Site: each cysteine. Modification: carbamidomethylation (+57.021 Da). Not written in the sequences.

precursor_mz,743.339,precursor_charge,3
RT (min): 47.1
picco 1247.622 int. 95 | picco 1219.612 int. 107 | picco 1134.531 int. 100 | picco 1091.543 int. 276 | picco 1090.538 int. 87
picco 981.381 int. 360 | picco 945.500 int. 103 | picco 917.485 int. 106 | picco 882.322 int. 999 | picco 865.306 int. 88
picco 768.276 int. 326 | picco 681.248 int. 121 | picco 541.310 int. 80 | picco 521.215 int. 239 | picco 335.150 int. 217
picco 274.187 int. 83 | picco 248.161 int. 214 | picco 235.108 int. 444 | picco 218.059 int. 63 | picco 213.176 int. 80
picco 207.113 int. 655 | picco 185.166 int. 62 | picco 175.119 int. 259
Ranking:
1. YAVGDRVGVGCLVNSCGECR, 99%
Mods: only the fixed ones | Bonds covered: 10 of 19 | Observed mass: 2226.995 Da | Order not fixed by the main ion series: Y1-A2, V3-V9, G10-C11, G17-E18
Fragment annotation: 175.119 (y1), 207.113 (a2), 218.059 (internal-GC), 235.108 (b2), 335.150 (y2), 521.215 (y4), 681.248 (y5), 768.276 (y6), 882.322 (y7), 917.485 (b9), 981.381 (y8), 1134.531 (b11), 1247.622 (b12)

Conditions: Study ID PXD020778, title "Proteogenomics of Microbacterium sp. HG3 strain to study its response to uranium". The specimen is from Microbacterium sp. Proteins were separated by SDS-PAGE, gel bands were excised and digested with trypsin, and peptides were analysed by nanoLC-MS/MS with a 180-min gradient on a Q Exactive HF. Recorded for this sample: strain: HG3. The peptides come from proteins digested with trypsin. Analysis was carried out on Q Exactive HF.